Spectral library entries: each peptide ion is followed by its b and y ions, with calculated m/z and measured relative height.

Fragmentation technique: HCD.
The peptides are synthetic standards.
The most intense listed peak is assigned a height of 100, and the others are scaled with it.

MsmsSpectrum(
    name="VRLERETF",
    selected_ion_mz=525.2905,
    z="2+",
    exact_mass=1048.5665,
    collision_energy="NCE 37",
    data={166.086: (72, "y1"), 256.177: (24, "b2"), 267.134: (27, "y2"), 327.706: (36, "b5++"), 369.261: (4, "b3"), 392.227: (29, "b6++"), 442.751: (24, "b7++"), 475.756: (11, "y7++"), 498.303: (27, "b4"), 552.278: (23, "y4"), 681.320: (18, "y5"), 794.404: (100, "y6")}
)

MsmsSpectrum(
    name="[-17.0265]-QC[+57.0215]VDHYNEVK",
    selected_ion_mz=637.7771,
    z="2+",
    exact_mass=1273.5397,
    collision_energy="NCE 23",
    data={147.113: (63, "y1"), 246.181: (100, "y2"), 272.070: (23, "b2"), 371.138: (11, "b3"), 375.224: (7, "y3"), 395.198: (26, "y6++"), 450.669: (2, "b7++"), 452.712: (20, "y7++"), 486.165: (7, "b4"), 489.267: (21, "y4"), 502.246: (14, "y8++"), 515.190: (16, "b8++"), 564.724: (2, "b9++"), 582.261: (4, "y9++"), 623.224: (40, "b5"), 652.330: (47, "y5"), 786.288: (16, "b6"), 789.389: (22, "y6"), 900.331: (12, "b7"), 904.416: (22, "y7"), 1003.484: (4, "y8"), 1029.373: (91, "b8"), 1128.442: (55, "b9")}
)

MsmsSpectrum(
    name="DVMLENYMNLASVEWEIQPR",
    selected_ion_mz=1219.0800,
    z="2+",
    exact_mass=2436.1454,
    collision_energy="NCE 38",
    data={175.119: (41, "y1"), 215.103: (88, "b2"), 272.172: (100, "y2"), 346.143: (74, "b3"), 400.230: (36, "y3"), 459.227: (29, "b4"), 513.314: (45, "y4"), 642.357: (31, "y5"), 828.436: (49, "y6"), 865.376: (12, "b7"), 957.479: (53, "y7"), 1056.547: (11, "y8"), 1143.579: (74, "y9"), 1214.616: (61, "y10"), 1327.700: (15, "y11"), 1441.743: (41, "y12")}
)

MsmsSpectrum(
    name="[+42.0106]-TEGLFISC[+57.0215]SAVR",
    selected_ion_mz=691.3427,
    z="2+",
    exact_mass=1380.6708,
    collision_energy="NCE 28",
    data={175.119: (40, "y1"), 273.108: (4, "b2"), 274.187: (6, "y2"), 330.130: (100, "b3"), 345.224: (3, "y3"), 432.257: (5, "y4"), 443.214: (54, "b4"), 470.239: (3, "y8++"), 590.282: (25, "b5"), 592.287: (16, "y5"), 679.319: (78, "y6"), 703.366: (8, "b6"), 790.398: (2, "b7"), 792.403: (50, "y7"), 939.472: (67, "y8"), 1052.556: (4, "y9"), 1109.577: (5, "y10")}
)

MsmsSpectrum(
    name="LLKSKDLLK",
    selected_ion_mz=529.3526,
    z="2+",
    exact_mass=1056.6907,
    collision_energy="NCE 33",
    data={147.113: (52, "y1"), 227.175: (17, "b2"), 260.197: (12, "y2"), 343.216: (2, "b6++"), 355.270: (2, "b3"), 373.281: (15, "y3"), 399.758: (1, "b7++"), 416.269: (52, "y7++"), 442.302: (13, "b4"), 472.811: (44, "y8++"), 488.308: (12, "y4"), 570.397: (3, "b5"), 616.403: (14, "y5"), 685.424: (53, "b6"), 703.435: (94, "y6"), 798.508: (19, "b7"), 831.530: (100, "y7"), 911.592: (12, "b8"), 944.614: (16, "y8")}
)

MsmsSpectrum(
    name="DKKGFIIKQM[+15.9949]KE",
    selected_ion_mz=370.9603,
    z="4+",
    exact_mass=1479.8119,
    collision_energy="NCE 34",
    data={148.060: (71, "y1"), 186.616: (2, "b3++"), 215.126: (6, "b4++"), 244.129: (19, "b2"), 264.814: (1, "y6+++"), 276.128: (5, "y4++"), 288.661: (12, "b5++"), 302.509: (4, "y7+++"), 310.864: (3, "b8+++"), 340.176: (49, "y5++"), 345.203: (22, "b6++"), 351.532: (1, "y8+++"), 353.550: (8, "b9+++"), 372.224: (11, "b3"), 396.718: (100, "y6++"), 401.745: (7, "b7++"), 402.562: (3, "b10+++"), 423.191: (19, "y3"), 429.246: (16, "b4"), 445.260: (7, "b11+++"), 453.260: (27, "y7++"), 455.936: (5, "y11+++"), 465.792: (5, "b8++"), 526.794: (2, "y8++"), 529.821: (3, "b9++"), 551.249: (13, "y4"), 576.314: (13, "b5"), 603.339: (2, "b10++"), 619.352: (2, "y10++"), 679.344: (33, "y5"), 689.398: (22, "b6"), 792.428: (8, "y6"), 802.482: (5, "b7")}
)

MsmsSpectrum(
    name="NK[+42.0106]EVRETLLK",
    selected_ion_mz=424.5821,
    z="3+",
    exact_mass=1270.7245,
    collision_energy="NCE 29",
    data={147.113: (78, "y1"), 260.197: (33, "y2"), 285.156: (28, "b2"), 373.281: (6, "y3"), 380.240: (21, "y6++"), 399.709: (3, "b6++"), 414.198: (3, "b3"), 429.774: (98, "y7++"), 450.233: (8, "b7++"), 474.329: (8, "y4"), 494.295: (100, "y8++"), 579.348: (63, "y9++"), 603.371: (6, "y5"), 669.368: (2, "b5"), 899.458: (12, "b7"), 1012.542: (14, "b8")}
)

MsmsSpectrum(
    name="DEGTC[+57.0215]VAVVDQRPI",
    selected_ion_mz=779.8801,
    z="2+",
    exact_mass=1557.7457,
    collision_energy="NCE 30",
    data={132.102: (3, "y1"), 229.155: (32, "y2"), 245.077: (12, "b2"), 302.098: (13, "b3"), 385.256: (8, "y3"), 403.146: (15, "b4"), 513.314: (50, "y4"), 563.177: (6, "b5"), 628.341: (42, "y5"), 662.245: (9, "b6"), 727.410: (65, "y6"), 733.282: (8, "b7"), 826.478: (52, "y7"), 897.515: (100, "y8"), 996.584: (35, "y9"), 1156.614: (27, "y10"), 1314.683: (6, "y12"), 1330.606: (5, "b12")}
)

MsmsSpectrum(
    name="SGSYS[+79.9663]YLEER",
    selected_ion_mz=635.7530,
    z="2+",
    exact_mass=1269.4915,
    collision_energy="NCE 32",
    data={145.061: (40, "b2"), 175.119: (34, "y1"), 232.093: (35, "b3"), 304.162: (67, "y2"), 433.204: (75, "y3"), 520.210: (4, "y7++"), 546.288: (100, "y4"), 709.352: (74, "y5"), 876.350: (40, "y6")}
)